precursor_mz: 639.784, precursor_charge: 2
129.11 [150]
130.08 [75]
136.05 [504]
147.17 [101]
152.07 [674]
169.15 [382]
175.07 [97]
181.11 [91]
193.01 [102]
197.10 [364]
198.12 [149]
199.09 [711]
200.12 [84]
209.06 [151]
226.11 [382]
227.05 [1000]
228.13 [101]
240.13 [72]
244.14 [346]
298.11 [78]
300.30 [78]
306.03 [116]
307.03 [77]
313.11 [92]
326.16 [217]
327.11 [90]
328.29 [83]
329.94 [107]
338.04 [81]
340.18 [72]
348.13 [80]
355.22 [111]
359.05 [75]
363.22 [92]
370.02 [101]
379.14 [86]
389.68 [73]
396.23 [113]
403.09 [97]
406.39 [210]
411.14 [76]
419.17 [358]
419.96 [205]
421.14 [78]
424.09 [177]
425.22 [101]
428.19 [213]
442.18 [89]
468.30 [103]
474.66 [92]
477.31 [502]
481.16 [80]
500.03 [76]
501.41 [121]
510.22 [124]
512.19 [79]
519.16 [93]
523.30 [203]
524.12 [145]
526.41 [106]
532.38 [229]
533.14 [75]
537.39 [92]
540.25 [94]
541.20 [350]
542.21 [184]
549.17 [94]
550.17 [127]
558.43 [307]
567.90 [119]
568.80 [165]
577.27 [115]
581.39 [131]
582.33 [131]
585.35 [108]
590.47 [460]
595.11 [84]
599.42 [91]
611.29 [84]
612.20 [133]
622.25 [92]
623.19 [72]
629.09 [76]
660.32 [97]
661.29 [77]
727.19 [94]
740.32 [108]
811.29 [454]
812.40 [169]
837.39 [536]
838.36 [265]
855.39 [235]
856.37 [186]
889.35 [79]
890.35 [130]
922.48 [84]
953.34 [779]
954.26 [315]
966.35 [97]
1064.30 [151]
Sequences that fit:
- VPEPESQTS[Phospho]PK (confidence 98%)
Modified residues: phosphorylation on S9; Calculated mass: 1277.5541 Da; Intensity explained: 25%; Bonds covered: 7 of 10; From protein: PAN2-PAN3 deadenylation complex catalytic subunit Pan2 (Pan2, Q8BGF7); Protein positions: 1180-1190; Protein's organism: Mus musculus; Neutral mass: 1277.553 Da; Stretches of unproven order: V1-P2, P4-E5, S6-Q7
Identified fragments: 129.11 y1-H2O | 147.17 y1 | 169.15 a2 | 197.10 b2 | 226.11 y2-H2O | 244.14 y2 | 298.11 a3 | 313.11 y3-H3PO4 | 326.16 b3 | 411.14 y3 | 477.31 y8^2 | 512.19 y4 | 541.20 y10-H3PO4^2 | 727.19 y6 | 855.39 y8-H3PO4 | 953.34 y8 | 954.26 y8 isotope

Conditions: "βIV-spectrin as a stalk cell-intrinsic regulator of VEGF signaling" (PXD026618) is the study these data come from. Sample from Mus musculus. Spectra were acquired on Orbitrap Fusion Lumos. Expect fragment mass errors of up to 0.5 m/z.